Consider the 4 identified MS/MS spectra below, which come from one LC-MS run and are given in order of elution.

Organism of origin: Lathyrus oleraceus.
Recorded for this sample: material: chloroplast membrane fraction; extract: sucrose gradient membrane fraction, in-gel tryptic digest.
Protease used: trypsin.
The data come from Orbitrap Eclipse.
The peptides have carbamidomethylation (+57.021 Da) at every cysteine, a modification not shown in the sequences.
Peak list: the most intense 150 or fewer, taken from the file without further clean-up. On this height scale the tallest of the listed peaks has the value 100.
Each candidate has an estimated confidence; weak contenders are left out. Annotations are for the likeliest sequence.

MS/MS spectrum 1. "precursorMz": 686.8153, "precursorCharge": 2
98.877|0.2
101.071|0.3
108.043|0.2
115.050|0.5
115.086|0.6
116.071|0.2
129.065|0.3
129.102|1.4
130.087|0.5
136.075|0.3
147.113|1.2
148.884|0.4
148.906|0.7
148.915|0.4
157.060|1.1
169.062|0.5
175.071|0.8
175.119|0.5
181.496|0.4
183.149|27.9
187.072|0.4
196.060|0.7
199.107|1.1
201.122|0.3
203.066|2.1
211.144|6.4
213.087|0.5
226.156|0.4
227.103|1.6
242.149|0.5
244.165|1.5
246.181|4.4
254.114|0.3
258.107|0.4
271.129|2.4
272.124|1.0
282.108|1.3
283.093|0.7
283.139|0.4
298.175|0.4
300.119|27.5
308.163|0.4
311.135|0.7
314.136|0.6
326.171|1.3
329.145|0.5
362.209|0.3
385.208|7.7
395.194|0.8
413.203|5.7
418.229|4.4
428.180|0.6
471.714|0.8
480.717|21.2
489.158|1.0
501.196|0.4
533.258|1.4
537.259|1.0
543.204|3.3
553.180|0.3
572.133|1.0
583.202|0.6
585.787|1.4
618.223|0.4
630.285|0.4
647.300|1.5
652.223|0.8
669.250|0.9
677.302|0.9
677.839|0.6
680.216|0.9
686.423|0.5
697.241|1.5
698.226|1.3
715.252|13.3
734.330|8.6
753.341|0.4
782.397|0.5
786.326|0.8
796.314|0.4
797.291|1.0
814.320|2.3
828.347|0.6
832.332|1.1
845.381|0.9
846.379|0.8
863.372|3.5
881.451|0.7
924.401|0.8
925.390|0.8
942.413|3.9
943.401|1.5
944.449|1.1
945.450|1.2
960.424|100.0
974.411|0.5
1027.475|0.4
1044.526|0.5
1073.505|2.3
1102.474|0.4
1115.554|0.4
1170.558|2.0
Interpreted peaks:
  129.102 y1-H2O
  130.087 y1-NH3
  147.113 y1
  175.071 a2
  183.149 PI-CO internal
  199.107 PE-CO internal
  203.066 b2
  211.144 PI internal
  213.087 DP internal
  227.103 PE internal
  246.181 y2
  272.124 a3
  282.108 b3-H2O
  300.119 b3
  314.136 PES internal
  326.171 DPI internal
  385.208 a4
  395.194 b4-H2O
  413.203 b4
  418.229 y4
  428.180 PESN internal
  471.714 y9-H2O++
  480.717 y9++
  533.258 y5
  537.259 y10++
  543.204 PESND internal
  585.787 y11++
  647.300 y6
  734.330 y7
  863.372 y8
  942.413 y9-H2O
  943.401 y9-NH3
  960.424 y9
  1073.505 y10
  1170.558 y11
Proposed sequence: SDPIPESNDGDVK
Reliability: confident, 99%
Calculated monoisotopic mass: 1371.6154 Da
Backbone bonds with an ion: 10 of 12
Precursor neutral mass: 1371.616 Da

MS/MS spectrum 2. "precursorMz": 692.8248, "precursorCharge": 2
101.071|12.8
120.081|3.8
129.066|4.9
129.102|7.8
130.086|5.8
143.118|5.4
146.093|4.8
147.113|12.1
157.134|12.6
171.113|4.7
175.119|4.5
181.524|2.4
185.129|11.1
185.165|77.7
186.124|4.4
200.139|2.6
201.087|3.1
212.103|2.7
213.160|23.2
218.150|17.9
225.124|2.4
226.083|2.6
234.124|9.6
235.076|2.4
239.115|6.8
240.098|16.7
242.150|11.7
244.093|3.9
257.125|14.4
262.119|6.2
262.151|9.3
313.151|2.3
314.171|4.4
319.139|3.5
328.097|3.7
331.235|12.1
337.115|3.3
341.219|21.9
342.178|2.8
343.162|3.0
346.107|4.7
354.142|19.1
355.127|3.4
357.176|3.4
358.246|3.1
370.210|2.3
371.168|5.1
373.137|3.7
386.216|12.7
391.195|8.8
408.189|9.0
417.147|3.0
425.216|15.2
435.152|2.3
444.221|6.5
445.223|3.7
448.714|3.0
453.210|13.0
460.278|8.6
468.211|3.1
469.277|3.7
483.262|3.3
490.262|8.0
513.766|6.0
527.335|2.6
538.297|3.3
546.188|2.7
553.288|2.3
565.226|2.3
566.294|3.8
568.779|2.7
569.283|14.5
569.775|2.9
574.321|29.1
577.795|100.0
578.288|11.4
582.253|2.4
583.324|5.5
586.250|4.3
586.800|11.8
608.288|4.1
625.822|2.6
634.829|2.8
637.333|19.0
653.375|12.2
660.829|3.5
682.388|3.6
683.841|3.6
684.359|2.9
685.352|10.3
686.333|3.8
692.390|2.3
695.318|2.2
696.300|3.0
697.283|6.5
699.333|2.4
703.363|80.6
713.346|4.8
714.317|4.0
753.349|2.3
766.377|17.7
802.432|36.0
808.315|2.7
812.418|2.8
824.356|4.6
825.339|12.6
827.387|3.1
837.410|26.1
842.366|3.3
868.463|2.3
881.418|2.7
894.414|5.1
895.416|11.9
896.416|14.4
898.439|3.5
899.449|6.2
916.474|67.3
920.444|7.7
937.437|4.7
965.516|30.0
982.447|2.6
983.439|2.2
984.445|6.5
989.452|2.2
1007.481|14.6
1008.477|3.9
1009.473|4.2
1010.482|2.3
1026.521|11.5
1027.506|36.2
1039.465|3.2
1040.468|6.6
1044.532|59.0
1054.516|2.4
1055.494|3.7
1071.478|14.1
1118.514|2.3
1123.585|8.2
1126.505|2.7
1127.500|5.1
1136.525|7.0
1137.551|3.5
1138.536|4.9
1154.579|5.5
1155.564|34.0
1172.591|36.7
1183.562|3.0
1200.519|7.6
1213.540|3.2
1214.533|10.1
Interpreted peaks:
  120.081 imm(F)
  157.134 a2
  175.119 y1
  185.129 b2
  262.151 y2
  314.171 b3
  391.195 y3
  490.262 y4
  637.333 y5
  660.829 p-CH4SO++
  766.377 y6
  837.410 y7
  920.444 y8-CH4SO
  984.445 y8
  1007.481 y9-CH4SO
  1008.477 y9-CH4SO isotope
  1009.473 y9-CH4SO 2nd isotope
  1010.482 y9-CH4SO 3rd isotope
  1071.478 y9
  1136.525 y10-CH4SO
  1200.519 y10
Proposed sequence: LAESM(+15.99)AEFVESR
Reliability: fairly confident, 90%
Calculated monoisotopic mass: 1383.6340 Da
Backbone bonds with an ion: 10 of 11
Precursor neutral mass: 1383.635 Da
Probably co-isolated: VIQQNVENELAK, 2+, precursor 692.88. Ions: y1 147.113, b2 213.160, y2 218.150, y3 331.235, b3 341.219, y4 460.278, b4 469.277, y5 574.321, b5 583.324, b6 682.388, y6 703.363, y7 802.432, y8 916.474, y9 1044.532, b9 1054.516, y10 1172.591

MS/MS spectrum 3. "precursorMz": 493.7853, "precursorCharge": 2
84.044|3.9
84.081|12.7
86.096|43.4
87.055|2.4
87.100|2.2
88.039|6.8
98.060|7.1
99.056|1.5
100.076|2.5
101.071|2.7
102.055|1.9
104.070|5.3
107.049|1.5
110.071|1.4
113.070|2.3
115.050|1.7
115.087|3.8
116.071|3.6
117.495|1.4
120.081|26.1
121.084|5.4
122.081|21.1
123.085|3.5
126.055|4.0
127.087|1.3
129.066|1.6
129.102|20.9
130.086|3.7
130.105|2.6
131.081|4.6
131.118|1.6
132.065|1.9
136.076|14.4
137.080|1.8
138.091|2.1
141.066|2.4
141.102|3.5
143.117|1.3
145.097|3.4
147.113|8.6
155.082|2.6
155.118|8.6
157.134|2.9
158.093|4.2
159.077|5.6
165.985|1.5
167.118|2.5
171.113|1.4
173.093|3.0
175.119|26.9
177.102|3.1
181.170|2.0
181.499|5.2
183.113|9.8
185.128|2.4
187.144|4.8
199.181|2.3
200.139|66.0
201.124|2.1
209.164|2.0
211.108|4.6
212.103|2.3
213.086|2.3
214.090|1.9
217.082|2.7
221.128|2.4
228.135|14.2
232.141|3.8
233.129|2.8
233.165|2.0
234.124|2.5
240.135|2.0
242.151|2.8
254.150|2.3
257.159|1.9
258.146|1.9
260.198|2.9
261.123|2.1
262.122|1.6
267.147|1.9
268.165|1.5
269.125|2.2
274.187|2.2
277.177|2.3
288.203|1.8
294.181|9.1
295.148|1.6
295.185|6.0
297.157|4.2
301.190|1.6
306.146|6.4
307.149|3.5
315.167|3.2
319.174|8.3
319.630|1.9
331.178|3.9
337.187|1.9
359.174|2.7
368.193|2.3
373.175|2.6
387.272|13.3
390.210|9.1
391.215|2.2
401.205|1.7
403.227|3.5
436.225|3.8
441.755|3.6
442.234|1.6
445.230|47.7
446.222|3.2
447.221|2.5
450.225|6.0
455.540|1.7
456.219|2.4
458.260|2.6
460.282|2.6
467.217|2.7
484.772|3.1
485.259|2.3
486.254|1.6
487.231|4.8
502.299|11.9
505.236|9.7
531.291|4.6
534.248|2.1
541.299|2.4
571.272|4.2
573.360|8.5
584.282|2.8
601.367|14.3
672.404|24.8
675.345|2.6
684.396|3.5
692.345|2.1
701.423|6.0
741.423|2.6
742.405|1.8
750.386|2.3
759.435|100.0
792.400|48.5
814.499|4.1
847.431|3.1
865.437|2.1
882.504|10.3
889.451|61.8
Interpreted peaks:
  86.096 imm(L/I)
  87.055 a1
  87.100 imm(L/I) isotope
  88.039 imm(D)
  158.093 y1-NH3
  175.119 y1
  200.139 a2
  211.108 b2-NH3
  228.135 b2
  240.135 SAV-H2O internal
  257.159 y2-NH3
  258.146 SAV internal
  274.187 y2
  297.157 b3-H2O
  301.190 y5++
  315.167 b3
  368.193 b4-H2O
  373.175 SAVD internal
  387.272 y3
  502.299 y4
  601.367 y5
  672.404 y6
  741.423 y7-H2O
  742.405 y7-NH3
  759.435 y7
Proposed sequence: NLSAVDLVR
Reliability: confident, 99%
Calculated monoisotopic mass: 985.5556 Da
Backbone bonds with an ion: 7 of 8
Precursor neutral mass: 985.556 Da

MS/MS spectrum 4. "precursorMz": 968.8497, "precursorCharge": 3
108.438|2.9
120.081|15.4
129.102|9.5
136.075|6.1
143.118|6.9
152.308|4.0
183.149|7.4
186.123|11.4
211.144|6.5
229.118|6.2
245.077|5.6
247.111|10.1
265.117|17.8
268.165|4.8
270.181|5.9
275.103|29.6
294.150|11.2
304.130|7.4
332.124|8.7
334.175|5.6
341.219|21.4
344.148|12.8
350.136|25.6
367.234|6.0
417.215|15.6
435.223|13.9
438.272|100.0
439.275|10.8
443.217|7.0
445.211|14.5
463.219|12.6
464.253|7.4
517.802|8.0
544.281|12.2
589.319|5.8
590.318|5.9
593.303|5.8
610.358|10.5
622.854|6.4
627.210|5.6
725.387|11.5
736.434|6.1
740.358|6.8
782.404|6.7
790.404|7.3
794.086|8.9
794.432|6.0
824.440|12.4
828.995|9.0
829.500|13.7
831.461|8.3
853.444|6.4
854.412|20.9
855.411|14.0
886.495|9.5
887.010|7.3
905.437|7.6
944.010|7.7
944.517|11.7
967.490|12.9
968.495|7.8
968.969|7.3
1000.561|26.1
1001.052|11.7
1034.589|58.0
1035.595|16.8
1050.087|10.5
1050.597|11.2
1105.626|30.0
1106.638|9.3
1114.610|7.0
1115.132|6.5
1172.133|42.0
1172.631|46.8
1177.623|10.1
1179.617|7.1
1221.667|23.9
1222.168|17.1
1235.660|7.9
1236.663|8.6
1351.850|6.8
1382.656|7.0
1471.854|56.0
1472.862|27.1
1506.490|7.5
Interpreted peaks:
  129.102 y1-H2O
  136.075 imm(Y)
  183.149 PI-CO internal
  186.123 GK internal
  211.144 PI internal
  229.118 EV internal
  245.077 DE internal
  265.117 a2
  268.165 PGL internal
  270.181 GLV internal
  275.103 b2-H2O
  332.124 b3-H2O
  334.175 YGL internal
  341.219 y3
  344.148 VDE internal
  350.136 b3
  367.234 PGLV internal
  435.223 a4
  438.272 y4
  439.275 y4 isotope
  443.217 VDEV internal
  445.211 b4-H2O
  463.219 b4
  517.802 y10++
  544.281 b5-H2O
  610.358 y6
  725.387 y7
  736.434 y15++
  824.440 y8
  828.995 y17++
  829.500 y17++ isotope
  886.495 y18++
  905.437 b8
  944.010 y19++
  944.517 y19++ isotope
  1000.561 y20++
  1034.589 y10
  1035.595 y10 isotope
  1050.087 y21++
  1050.597 y21++ isotope
  1105.626 y11
  1106.638 y11 isotope
  1114.610 y22++
  1172.133 y23++
  1172.631 y23++ isotope
  1221.667 y24++
  1222.168 y24++ isotope
  1471.854 y15
  1472.862 y15 isotope
Proposed sequence: EYGLVDEVIDDGKPGLVAPIVDATPPPK
Reliability: confident, 99%
Calculated monoisotopic mass: 2903.5168 Da
Backbone bonds with an ion: 17 of 27
Precursor neutral mass: 2903.527 Da